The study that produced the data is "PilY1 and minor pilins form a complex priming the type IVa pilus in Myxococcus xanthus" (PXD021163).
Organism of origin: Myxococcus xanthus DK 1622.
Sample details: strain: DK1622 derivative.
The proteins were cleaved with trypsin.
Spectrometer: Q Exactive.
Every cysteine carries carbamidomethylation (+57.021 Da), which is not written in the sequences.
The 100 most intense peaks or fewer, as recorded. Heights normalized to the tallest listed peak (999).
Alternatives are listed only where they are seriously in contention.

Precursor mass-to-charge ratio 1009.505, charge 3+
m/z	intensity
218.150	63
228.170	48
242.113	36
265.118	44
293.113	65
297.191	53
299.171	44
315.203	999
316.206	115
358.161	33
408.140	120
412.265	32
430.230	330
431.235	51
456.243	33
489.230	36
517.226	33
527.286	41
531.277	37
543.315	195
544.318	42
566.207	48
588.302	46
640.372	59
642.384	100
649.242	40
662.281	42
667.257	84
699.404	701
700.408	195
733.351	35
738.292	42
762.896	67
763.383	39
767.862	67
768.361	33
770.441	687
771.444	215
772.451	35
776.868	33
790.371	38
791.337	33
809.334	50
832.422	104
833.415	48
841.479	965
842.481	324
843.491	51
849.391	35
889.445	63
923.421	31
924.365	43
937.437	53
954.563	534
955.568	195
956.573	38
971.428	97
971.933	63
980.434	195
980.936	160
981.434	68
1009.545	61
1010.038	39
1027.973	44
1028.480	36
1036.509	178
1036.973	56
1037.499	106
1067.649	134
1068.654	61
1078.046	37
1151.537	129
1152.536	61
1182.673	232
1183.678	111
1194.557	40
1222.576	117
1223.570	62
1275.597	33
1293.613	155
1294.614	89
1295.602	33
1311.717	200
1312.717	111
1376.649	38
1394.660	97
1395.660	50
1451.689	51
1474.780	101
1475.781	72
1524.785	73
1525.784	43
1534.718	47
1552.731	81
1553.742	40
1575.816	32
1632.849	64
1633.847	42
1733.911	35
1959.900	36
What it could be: {"VKESSGPFGFN(+0.98)AATGTYEDLLAAGVIDPAK": 0.98}
Formula: C136H208N32O46 | Theoretical neutral mass: 3025.4920 Da | Intensity explained: 88% | Backbone bonds with an ion: 24 of 29 | Protein match: Chaperonin GroEL 2 (groEL2, Q1D2S1) | Position in protein: 467-496 | Organism: Myxococcus xanthus | Precursor neutral mass: 3025.493 Da | Residues whose order the peaks leave open: V1-K2, E3-S5, P7-F8, A29-K30
Assignments: y2+ at 218.150 | b2+ at 228.170 | internal SGP at 242.113 | internal TY at 265.118 | internal YE at 293.113 | y3-H2O+ at 297.191 | internal AAGV at 299.171 | y3+ at 315.203 | y3+ isotope at 316.206 | internal EDL at 358.161 | internal YED at 408.140 | y4+ at 430.230 | y4+ isotope at 431.235 | b5+ at 531.277 | y5+ at 543.315 | y5+ isotope at 544.318 | b6+ at 588.302 | y6+ at 642.384 | y7+ at 699.404 | y7+ isotope at 700.408 | b16-H2O++ at 767.862 | b16-H2O++ isotope at 768.361 | y8+ at 770.441 | y8+ isotope at 771.444 | y8+ 2nd isotope at 772.451 | b16++ at 776.868 | b8+ at 832.422 | y9+ at 841.479 | y9+ isotope at 842.481 | y9+ 2nd isotope at 843.491 | b17-H2O++ at 849.391 | b9+ at 889.445 | y10+ at 954.563 | y10+ isotope at 955.568 | y10+ 2nd isotope at 956.573 | b19-H2O++ at 971.428 | b19-H2O++ isotope at 971.933 | b19++ at 980.434 | b19++ isotope at 980.936 | b19++ 2nd isotope at 981.434 | b20-H2O++ at 1027.973 | b20-H2O++ isotope at 1028.480 | b10+ at 1036.509 | b20++ at 1036.973 | y11+ at 1067.649 | y11+ isotope at 1068.654 | b11+ at 1151.537 | b11+ isotope at 1152.536 | y12+ at 1182.673 | y12+ isotope at 1183.678 | b12+ at 1222.576 | b12+ isotope at 1223.570 | b13-H2O+ at 1275.597 | b13+ at 1293.613 | b13+ isotope at 1294.614 | y13+ at 1311.717 | y13+ isotope at 1312.717 | b14-H2O+ at 1376.649 | b14+ at 1394.660 | b14+ isotope at 1395.660 | b15+ at 1451.689 | y14+ at 1474.780 | y14+ isotope at 1475.781 | b16-H2O+ at 1534.718 | b16+ at 1552.731 | b16+ isotope at 1553.742 | y15+ at 1575.816 | y16+ at 1632.849 | y16+ isotope at 1633.847 | y17+ at 1733.911